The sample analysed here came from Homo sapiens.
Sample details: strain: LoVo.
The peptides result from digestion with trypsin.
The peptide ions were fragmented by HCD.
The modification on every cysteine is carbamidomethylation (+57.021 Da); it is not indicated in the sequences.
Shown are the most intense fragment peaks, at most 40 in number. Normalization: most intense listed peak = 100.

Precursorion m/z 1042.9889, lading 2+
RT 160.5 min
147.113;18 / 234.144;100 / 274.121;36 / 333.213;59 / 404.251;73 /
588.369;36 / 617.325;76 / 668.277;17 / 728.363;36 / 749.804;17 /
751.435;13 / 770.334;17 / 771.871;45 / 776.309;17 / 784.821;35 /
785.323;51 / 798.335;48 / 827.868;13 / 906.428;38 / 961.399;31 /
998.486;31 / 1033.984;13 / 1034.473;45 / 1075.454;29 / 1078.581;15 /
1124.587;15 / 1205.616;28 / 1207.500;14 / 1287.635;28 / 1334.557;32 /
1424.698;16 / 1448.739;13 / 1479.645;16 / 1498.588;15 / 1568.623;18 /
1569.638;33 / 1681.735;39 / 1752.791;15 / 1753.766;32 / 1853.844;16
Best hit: LCSWNHYNMQYALAVSK (0.99)
Molecular formula: C93H137N25O26S2; Precursor error: +1.2 ppm; Intensity explained: 68%; Bonds covered: 12 of 16; Order not shown by the fragments: L1-C2, S3-N5, M9-Q10
Peak assignments: 147.113 y1; 234.144 y2; 274.121 b2; 333.213 y3; 404.251 y4; 588.369 y6; 751.435 y7; 776.309 b12-NH3++; 784.821 b12++; 785.323 b12++ isotope; 798.335 b6; 906.428 y15++; 961.399 b7; 1033.984 p-H2O++; 1034.473 p-NH3++; 1075.454 b8; 1124.587 y10; 1287.635 y11; 1334.557 b10; 1424.698 y12; 1568.623 b12; 1569.638 b12 isotope; 1681.735 b13; 1752.791 b14